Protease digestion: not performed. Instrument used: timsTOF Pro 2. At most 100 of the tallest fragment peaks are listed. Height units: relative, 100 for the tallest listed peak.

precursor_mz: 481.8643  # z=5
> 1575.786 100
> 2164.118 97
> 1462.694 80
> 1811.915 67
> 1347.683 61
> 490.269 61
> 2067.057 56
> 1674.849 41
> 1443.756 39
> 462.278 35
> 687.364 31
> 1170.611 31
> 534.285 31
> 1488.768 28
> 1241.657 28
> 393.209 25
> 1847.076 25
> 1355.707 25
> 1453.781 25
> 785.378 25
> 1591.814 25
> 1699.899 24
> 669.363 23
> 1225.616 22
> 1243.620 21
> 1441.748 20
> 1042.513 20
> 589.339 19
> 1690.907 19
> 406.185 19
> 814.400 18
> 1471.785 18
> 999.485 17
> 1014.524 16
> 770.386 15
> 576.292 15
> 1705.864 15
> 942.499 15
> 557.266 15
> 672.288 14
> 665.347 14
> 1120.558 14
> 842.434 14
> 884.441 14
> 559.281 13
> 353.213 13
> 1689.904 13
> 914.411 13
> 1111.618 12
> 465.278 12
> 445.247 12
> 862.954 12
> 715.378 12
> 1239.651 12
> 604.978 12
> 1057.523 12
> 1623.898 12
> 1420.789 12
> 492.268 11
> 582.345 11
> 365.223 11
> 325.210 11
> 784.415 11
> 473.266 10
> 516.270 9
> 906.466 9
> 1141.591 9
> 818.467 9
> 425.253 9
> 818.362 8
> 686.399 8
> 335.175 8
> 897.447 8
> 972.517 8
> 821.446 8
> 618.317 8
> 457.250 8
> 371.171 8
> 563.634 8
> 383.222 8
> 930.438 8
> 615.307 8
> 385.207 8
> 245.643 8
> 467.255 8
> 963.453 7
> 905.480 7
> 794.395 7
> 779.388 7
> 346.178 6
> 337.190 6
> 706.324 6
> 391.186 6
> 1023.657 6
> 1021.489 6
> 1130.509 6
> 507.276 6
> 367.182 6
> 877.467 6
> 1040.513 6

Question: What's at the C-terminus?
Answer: Serine, S.

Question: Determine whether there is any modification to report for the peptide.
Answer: No.

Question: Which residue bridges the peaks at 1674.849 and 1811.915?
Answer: A residue mass of 137.059, that of histidine (H), matches the observed gap of 137.066.

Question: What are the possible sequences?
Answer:
1. LKPGVVHVIDIDRGDEKKGKDS: 99%

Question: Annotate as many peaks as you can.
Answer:
406.185  y4+
534.285  y5+
906.466  y8+
963.453  y9+
1347.683  y12+
1462.694  y13+
1575.786  y14+
1674.849  y15+
1811.915  y16+
2067.057  y19+
2164.118  y20+
686.399  b19+++
516.270  y5-H2O+
665.347  y12-H2O++
779.388  y14-H2O++
897.447  y16-H2O++
1141.591  b21-H2O++
353.213  int PGVV
490.269  int PGVVH
589.339  int PGVVHV

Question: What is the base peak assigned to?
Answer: The m/z 1575.786 peak is y14+, meaning the last 14 residues (IDIDRGDEKKGKDS), charge 1+.